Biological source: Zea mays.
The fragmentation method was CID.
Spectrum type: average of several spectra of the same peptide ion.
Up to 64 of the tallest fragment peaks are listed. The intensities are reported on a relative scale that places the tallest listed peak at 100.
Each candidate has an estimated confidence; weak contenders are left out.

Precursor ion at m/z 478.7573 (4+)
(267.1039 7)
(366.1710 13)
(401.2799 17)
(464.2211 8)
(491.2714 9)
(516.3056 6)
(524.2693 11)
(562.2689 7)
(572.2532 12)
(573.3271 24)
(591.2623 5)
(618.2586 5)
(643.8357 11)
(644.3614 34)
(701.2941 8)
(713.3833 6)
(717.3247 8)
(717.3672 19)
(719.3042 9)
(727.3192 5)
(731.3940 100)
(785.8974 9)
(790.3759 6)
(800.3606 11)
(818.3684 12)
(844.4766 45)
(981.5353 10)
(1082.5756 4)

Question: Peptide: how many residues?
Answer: Residues: 17.

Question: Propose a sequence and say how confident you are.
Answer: IVEHFGFTHLSAGDLLR
Certainty: 0.99

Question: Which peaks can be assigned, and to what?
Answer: {"y3": 401.2799, "y4": 516.3056, "y5": 573.3271, "y6": 644.3614, "y7": 731.3940, "y8": 844.4766, "y9": 981.5353, "y9++": 491.2714, "y10": 1082.5756, "y12++": 643.8357, "y13++": 717.3672, "y14++": 785.8974, "y14+++": 524.2693, "y7-H2O": 713.3833, "internal-EH": 267.1039, "internal-VEH": 366.1710}

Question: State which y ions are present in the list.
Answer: y3, y4, y5, y6, y7, y8, y9, y10, y12, y13 and y14.